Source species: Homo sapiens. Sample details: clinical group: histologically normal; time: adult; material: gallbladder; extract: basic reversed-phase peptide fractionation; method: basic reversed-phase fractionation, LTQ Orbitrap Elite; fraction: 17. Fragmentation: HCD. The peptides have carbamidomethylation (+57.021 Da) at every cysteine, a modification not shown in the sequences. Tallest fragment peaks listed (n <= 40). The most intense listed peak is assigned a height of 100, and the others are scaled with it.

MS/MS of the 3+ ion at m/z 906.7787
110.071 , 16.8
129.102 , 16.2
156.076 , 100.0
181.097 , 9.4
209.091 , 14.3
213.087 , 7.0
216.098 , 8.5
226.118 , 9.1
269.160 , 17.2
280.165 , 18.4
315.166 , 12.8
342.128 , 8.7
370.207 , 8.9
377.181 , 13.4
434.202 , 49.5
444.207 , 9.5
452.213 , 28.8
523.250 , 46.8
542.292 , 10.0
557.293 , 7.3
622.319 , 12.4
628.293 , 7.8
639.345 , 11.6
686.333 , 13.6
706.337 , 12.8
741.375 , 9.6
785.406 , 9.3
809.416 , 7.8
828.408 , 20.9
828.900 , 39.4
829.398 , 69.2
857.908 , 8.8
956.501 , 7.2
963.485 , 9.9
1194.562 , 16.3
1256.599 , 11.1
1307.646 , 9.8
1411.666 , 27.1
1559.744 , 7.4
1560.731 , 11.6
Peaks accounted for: 156.076 is y1, 269.160 is y2, 370.207 is y3, 628.293 is y5, 741.375 is y6, 828.408 is y7, 956.501 is y8, 1411.666 is y12, 706.337 is y12 2+, 209.091 is b2, 452.213 is b5, 523.250 is b6, 622.319 is b7, 1194.562 is b12, 1307.646 is b13, 377.181 is b4-H2O, 434.202 is b5-H2O, 181.097 is a2, 280.165 is a3, 213.087 is PD internal, 216.098 is SGA internal, 315.166 is EGK internal, 342.128 is PDE internal, 444.207 is EGKE internal, 110.071 is H immonium
Interpretation: [-17.0265]-QPVSGAVEGKEELPDENKSLEETLH 0.99
Calculated mass: 2717.3032 Da | Mass error: +4.1 ppm | Share of listed intensity explained: 67% | Bond coverage: 13 of 24 | Protein match: Caveolae-associated protein 2 (CAVIN2, O95810) | Protein's organism: Homo sapiens | Measured neutral mass: 2717.314 Da | Stretches of unproven order: Q1-P2, V3-G5, E8-E12, P14-N17